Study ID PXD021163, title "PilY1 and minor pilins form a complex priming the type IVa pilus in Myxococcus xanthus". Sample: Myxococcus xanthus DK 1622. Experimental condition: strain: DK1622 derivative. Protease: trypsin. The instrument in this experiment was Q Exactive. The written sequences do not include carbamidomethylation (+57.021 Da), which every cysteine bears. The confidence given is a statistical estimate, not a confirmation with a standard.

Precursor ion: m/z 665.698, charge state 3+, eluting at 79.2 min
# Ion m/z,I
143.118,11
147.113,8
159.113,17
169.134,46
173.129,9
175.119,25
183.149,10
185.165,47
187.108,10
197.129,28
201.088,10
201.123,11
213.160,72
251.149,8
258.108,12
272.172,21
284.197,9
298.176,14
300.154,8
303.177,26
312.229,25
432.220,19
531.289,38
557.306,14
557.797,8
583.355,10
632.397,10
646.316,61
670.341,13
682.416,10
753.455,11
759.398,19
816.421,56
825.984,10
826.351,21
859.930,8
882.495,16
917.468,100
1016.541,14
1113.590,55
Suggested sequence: VLVLADAAEPVTGIDVEGAR (0.99)
Modifications: none; Bond coverage: 14 of 19; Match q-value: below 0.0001; Taxon: Myxococcus xanthus; Neutral mass: 1994.072 Da
Assignments: internal-PV-CO at 169.134, internal-VT-CO at 173.129, y1+ at 175.119, a2+ at 185.165, internal-PV at 197.129, internal-AE at 201.088, internal-VT at 201.123, b2+ at 213.160, internal-ADA at 258.108, internal-VLA at 284.197, internal-PVT at 298.176, internal-LAD at 300.154, y3+ at 303.177, b3+ at 312.229, y4+ at 432.220, y5+ at 531.289, y6+ at 646.316, b7+ at 682.416, b8+ at 753.455, y7+ at 759.398, y8+ at 816.421, b9+ at 882.495, y9+ at 917.468, y10+ at 1016.541, y11+ at 1113.590